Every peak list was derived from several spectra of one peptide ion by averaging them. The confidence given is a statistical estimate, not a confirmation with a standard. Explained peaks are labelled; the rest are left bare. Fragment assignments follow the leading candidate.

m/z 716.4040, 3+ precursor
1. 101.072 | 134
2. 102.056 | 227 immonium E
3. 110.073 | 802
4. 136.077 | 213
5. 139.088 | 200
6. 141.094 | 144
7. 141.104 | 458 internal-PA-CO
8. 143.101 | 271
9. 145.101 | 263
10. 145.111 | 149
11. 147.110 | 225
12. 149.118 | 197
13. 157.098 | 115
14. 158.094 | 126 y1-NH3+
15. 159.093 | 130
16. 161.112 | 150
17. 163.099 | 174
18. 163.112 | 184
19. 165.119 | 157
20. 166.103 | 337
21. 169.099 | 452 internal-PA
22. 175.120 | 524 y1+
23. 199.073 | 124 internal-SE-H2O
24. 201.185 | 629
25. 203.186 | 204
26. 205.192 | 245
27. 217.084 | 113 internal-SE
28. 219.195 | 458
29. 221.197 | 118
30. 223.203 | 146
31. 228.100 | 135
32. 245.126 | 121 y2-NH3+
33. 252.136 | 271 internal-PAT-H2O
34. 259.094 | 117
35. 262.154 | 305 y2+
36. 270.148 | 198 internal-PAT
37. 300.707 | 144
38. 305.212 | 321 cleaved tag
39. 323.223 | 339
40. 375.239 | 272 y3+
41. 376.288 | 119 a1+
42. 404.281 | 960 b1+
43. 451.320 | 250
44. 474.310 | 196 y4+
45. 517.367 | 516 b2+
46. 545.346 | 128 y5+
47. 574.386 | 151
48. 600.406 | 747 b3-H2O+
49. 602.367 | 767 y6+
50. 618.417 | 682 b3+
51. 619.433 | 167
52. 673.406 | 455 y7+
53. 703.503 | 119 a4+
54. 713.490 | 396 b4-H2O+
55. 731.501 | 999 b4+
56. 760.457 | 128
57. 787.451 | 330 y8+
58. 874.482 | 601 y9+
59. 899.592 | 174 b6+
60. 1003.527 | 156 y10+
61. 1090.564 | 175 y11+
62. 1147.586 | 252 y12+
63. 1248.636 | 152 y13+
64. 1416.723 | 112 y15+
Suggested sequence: (itraq8)-VLTLPATGSESNAGAVISR (almost certain)
Modified residues: an iTRAQ 8-plex tag on the N-terminus
Molecular formula: C85[13C]7H159N26[15N]O31
Calculated monoisotopic mass: 2146.1901 Da
Matched intensity: 62%
Protein: NADPH-dependent aldehyde reductase YqhD (yqhD, Q46856)
Order not shown by the fragments: P5-A6

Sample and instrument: Sample: Escherichia coli. Fragmentation used: HCD.